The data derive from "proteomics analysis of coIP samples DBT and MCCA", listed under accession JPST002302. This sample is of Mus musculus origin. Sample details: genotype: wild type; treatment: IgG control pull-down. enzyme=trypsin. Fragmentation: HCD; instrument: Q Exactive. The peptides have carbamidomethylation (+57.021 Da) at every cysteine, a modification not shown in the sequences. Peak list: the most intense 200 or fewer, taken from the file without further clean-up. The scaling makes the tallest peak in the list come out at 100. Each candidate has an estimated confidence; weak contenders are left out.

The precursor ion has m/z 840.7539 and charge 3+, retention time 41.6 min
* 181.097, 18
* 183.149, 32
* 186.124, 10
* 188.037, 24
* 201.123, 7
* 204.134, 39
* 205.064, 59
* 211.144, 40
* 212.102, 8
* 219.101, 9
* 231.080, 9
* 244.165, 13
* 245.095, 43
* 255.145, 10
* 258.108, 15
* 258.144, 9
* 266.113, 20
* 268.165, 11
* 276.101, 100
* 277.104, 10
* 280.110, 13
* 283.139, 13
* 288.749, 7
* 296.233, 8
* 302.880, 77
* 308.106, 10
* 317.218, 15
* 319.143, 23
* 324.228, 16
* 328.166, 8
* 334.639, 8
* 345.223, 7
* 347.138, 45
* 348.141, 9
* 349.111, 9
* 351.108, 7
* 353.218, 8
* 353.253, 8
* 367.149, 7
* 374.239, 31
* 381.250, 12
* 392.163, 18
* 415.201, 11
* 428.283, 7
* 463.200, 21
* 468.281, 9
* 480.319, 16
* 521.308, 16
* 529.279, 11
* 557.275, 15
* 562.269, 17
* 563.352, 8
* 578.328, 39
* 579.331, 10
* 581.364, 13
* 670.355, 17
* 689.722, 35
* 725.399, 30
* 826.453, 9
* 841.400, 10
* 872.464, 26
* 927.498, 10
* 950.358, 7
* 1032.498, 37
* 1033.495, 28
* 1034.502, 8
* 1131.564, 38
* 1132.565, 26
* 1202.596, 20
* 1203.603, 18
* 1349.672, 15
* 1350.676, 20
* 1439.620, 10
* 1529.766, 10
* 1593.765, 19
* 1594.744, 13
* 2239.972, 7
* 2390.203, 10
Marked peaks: {"183.149": "int PI-28", "186.124": "y2-18", "201.123": "int VT", "204.134": "y2", "205.064": "b2", "211.144": "int PI", "212.102": "b3-64", "245.095": "int PM(ox)", "258.144": "int GVT", "276.101": "b3", "277.104": "b3 iso1", "280.110": "int CF-28", "283.139": "b4-64", "308.106": "int CF", "317.218": "y3", "319.143": "a4", "324.228": "int PII", "347.138": "b4", "348.141": "b4 iso1", "353.218": "int AAPI", "374.239": "y4", "381.250": "int PIIG", "392.163": "int PM(ox)F", "463.200": "int PM(ox)FA", "480.319": "int PIIGV", "521.308": "y5", "529.279": "a6", "557.275": "b6", "562.269": "int PM(ox)FAV", "578.328": "y6", "579.331": "y6 iso1", "581.364": "int PIIGVT", "670.355": "b7", "725.399": "y7", "826.453": "b9", "872.464": "y8", "927.498": "b10", "1032.498": "y9", "1033.495": "y9 iso1", "1034.502": "y9 iso2", "1131.564": "y10", "1132.565": "y10 iso1", "1202.596": "y11", "1203.603": "y11 iso1", "1349.672": "y12", "1350.676": "y12 iso1", "1529.766": "y14-64", "1593.765": "y14"}
What it could be:
1. GM(ox)AAPIIGVTPM(ox)FAVCFFGFGLGK | 99%
Mods: oxidation on M2 and oxidation on M12
Chemical formula: C118H178N26O29S3
Theoretical neutral mass: 2519.2415 Da
Intensity explained: 72%
Backbone bonds with an ion: 18 of 23
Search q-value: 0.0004
Protein match: Mitochondrial carnitine/acylcarnitine carrier protein (Slc25a20, Q9Z2Z6)
Protein's organism: Mus musculus